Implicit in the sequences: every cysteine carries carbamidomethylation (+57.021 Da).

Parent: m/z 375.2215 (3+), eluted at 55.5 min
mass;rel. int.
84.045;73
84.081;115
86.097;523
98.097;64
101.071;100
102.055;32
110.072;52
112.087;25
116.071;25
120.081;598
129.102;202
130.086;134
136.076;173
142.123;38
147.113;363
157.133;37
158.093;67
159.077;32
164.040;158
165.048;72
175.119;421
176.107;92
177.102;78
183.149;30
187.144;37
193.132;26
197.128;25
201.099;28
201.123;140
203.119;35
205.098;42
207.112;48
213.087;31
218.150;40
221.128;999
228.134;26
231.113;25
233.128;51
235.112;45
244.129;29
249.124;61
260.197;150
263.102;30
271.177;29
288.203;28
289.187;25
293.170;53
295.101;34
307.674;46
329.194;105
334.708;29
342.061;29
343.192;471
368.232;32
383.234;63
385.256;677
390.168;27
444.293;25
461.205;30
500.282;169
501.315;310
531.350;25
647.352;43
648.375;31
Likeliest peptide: LTGSPHLSLAK [high, 99%]
PTMs: none
Error: +2.6 ppm
Explained intensity: 23%
Backbone bonds with an ion: 5 of 10
Source protein: J domain-containing protein (dnj-25, A0A486WXP9)
Position in protein: 756-766
Ion assignments: imm(K-NH3) 84.081; imm(L/I) 86.097; imm(H) 110.072; y1-H2O 129.102; y1-NH3 130.086; y1 147.113; a2 187.144; b2-H2O 197.128; y2-NH3 201.123; y2 218.150; y6^2 334.708; y7^2 383.234; y5 531.350

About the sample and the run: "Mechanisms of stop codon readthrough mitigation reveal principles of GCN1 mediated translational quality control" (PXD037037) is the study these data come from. Species listed for the study: Caenorhabditis elegans and Homo sapiens. Protease used: trypsin. Fragmentation by HCD; spectra measured on Q Exactive HF.